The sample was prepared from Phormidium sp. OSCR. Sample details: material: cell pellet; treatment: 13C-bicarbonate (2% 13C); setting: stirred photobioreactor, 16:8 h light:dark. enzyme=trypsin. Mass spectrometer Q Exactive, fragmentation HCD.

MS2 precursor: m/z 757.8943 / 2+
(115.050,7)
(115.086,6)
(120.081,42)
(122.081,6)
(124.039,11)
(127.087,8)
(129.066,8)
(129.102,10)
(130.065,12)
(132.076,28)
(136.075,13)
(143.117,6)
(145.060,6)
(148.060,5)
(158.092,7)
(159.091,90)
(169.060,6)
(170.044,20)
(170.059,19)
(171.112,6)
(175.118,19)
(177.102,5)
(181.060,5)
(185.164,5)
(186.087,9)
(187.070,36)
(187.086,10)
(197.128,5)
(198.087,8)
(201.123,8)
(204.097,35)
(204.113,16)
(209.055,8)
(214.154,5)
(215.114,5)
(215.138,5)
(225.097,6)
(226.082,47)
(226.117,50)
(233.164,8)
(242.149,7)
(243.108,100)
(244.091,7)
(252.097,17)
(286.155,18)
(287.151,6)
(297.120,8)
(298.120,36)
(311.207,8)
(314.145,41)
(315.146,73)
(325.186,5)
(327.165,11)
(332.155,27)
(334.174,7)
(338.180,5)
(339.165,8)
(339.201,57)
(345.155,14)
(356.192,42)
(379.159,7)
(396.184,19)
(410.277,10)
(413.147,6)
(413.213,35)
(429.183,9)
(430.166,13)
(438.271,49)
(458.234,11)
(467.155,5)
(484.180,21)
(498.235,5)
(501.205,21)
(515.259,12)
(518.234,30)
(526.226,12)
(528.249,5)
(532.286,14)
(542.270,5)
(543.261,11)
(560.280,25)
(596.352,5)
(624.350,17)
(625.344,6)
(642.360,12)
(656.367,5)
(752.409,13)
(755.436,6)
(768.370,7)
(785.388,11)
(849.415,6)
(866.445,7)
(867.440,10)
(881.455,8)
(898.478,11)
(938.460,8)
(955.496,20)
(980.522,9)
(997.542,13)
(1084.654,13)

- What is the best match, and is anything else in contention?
  NQLGFPQIVWQNA (confidence 0.99)

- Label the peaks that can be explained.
  y2 204.097, y3 332.155, y4 518.234, y8 955.496, b2 243.108, b3 356.192, b4 413.213, b5 560.280, b7 785.388, b8 898.478, b9 997.542, y2-H2O 186.087, y2-NH3 187.070, y3-H2O 314.145, y4-NH3 501.205, y8-NH3 938.460, b2-H2O 225.097, b2-NH3 226.082, b3-H2O 338.180, b3-NH3 339.165, b4-NH3 396.184, b5-H2O 542.270, b7-NH3 768.370, b8-NH3 881.455, b9-NH3 980.522, a2 215.114, a5 532.286, internal LG-CO 143.117, internal LG 171.112, internal QL-CO 214.154, internal PQ 226.117, internal QL 242.149, internal VW 286.155, internal WQ-CO 287.151, internal WQ 315.146, internal PQI 339.201, internal WQN 429.183, internal PQIV 438.271, internal PQIVW 624.350, internal PQIVWQ 752.409, immonium F 120.081, immonium W 159.091

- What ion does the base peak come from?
  m/z 243.108 is b2: the first 2 residues (NQ), charge 1+.

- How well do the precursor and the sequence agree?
  The deviation from the calculated m/z of 757.8912 is +4.1 ppm.